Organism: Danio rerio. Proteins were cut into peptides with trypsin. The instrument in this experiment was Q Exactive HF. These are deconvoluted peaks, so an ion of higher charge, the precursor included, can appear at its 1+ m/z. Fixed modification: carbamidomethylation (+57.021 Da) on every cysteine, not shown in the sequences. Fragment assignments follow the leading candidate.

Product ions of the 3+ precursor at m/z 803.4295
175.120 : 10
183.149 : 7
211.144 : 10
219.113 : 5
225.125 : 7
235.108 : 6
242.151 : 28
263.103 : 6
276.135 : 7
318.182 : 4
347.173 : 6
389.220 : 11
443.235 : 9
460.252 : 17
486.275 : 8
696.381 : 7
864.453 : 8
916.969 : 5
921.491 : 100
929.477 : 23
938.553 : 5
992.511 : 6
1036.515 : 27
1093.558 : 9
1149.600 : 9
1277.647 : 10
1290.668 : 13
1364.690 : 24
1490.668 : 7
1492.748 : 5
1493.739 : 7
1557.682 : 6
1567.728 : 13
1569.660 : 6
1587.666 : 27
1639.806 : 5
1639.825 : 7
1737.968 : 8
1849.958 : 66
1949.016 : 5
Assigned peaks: 175.12: y1; 183.15: PL-CO internal; 211.14: PL internal; 219.11: FA internal; 225.13: b2-NH3; 242.15: b2; 276.14: QF internal; 318.18: FAV internal; 347.17: QFA internal; 389.22: b3; 443.24: b4-NH3; 460.25: b4; 486.28: PLFQ internal; 696.38: y6; 916.97: y16-NH3++; 921.49: y8; 1036.52: y9; 1149.60: y10; 1277.65: y11; 1364.69: y12; 1492.75: y13; 1493.74: y13 13C; 1639.83: y14; 1849.96: y16; 1949.02: y17
Match: IQFAVPLFQSQLDPQAAEHIR [secure, 99%]
Monoisotopic mass: 2407.2648 Da
Mass error: +0.8 ppm
Backbone bonds with an ion: 13 of 20
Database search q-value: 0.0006
Species: Danio rerio
Neutral mass: 2407.267 Da
Residues the ladder does not order: I1-Q2, P6-L7, P14-Q15, A16-I20